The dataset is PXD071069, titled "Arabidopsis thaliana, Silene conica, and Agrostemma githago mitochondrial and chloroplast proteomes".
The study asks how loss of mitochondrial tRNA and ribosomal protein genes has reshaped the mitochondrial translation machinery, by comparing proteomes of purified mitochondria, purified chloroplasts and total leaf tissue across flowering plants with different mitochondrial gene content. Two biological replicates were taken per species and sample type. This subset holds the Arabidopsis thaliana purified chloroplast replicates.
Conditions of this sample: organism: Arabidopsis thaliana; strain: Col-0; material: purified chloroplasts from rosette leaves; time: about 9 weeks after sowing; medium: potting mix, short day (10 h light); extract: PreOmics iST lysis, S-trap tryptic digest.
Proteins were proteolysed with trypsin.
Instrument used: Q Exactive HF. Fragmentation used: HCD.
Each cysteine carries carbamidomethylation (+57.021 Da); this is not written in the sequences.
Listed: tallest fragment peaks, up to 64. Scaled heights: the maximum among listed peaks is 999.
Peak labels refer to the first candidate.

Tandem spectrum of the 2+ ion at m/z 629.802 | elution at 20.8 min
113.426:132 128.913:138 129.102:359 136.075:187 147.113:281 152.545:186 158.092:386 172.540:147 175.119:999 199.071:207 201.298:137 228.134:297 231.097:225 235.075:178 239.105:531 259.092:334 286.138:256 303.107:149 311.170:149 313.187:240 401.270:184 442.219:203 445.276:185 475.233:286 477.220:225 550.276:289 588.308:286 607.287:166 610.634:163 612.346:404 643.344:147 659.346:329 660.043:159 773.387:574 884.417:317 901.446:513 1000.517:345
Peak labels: y_1 (175.119) | y_5 (588.308) | y_6 (659.346) | y_7 (773.387) | y_8 (901.446) | y_9 (1000.517) | b_2 (259.092) | y_1-NH3 (158.092) | y_8-NH3 (884.417) | y_8-H2O++ (442.219) | a_2 (231.097) | internal-VQ (228.134)
Possible sequences:
* EEVQNAENAVR 0.99
Modifications: none
Monoisotopic mass: 1257.5949 Da
Share of listed intensity explained: 47%
Order taken from the database: E7-V10